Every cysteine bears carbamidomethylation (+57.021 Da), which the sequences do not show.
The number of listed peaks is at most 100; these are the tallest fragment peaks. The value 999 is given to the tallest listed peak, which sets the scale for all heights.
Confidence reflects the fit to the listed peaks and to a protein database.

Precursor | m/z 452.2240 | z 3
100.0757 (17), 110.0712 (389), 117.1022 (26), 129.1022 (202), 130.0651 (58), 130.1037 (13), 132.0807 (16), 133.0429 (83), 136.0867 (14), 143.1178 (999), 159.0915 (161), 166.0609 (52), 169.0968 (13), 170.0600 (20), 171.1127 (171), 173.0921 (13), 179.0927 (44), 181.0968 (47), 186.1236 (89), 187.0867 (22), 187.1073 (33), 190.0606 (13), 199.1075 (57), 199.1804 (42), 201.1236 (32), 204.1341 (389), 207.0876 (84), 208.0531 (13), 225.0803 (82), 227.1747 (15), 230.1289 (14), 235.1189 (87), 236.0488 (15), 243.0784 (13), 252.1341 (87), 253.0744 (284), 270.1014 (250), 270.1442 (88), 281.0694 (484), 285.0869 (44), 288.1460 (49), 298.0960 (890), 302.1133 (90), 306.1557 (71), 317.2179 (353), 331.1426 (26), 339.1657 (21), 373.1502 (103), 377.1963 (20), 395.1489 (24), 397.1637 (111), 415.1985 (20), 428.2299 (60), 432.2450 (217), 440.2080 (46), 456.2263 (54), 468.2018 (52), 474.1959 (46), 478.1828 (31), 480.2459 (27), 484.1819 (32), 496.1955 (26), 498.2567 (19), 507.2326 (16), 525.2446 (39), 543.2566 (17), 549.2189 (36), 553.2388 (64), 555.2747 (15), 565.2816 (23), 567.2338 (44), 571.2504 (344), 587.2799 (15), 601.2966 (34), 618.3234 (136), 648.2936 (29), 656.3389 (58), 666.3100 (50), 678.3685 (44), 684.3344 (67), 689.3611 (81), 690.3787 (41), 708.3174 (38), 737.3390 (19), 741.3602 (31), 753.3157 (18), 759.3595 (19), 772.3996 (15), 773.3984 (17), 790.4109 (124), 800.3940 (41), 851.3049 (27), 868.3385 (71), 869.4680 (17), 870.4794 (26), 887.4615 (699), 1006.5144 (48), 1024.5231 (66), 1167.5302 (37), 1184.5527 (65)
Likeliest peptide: AVCHPTAWDLGK - very high
Modified residues: only the fixed ones
Chemical formula: C60H91N17O17S
Calculated mass: 1353.6500 Da
Bond coverage: 9 of 11
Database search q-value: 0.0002
Neutral mass: 1353.650 Da
Residues whose order the peaks leave open: A1-V2, G11-K12
Annotated peaks: 204.1341 -> y2 | 317.2179 -> y3 | 432.2450 -> y4 | 618.3234 -> y5 | 689.3611 -> y6 | 790.4109 -> y7 | 887.4615 -> y8 | 1024.5231 -> y9 | 1184.5527 -> y10 | 171.1127 -> b2 | 331.1426 -> b3 | 468.2018 -> b4 | 737.3390 -> b7 | 129.1022 -> y1-H2O | 186.1236 -> y2-H2O | 187.1073 -> y2-NH3 | 601.2966 -> y5-NH3 | 772.3996 -> y7-H2O | 1006.5144 -> y9-H2O | 1167.5302 -> y10-NH3 | 648.2936 -> b6-H2O | 143.1178 -> a2 | 440.2080 -> a4 | 173.0921 -> internal TA | 181.0968 -> internal PT-H2O | 199.1075 -> internal PT | 235.1189 -> internal HP | 252.1341 -> internal PTA-H2O | 270.1014 -> internal CH-CO | 270.1442 -> internal PTA | 298.0960 -> internal CH | 302.1133 -> internal WD | 373.1502 -> internal AWD | 395.1489 -> internal CHP | 397.1637 -> internal VCH | 415.1985 -> internal WDL | 456.2263 -> internal PTAW | 474.1959 -> internal TAWD | 496.1955 -> internal CHPT | 571.2504 -> internal PTAWD | 684.3344 -> internal PTAWDL | 110.0712 -> H immonium | 133.0429 -> C(cam) immonium | 159.0915 -> W immonium | 130.1037 -> y1-H2O isotope

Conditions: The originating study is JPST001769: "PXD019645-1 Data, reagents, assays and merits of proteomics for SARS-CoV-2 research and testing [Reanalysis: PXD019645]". The digestion used trypsin. Acquired on Orbitrap Fusion Lumos.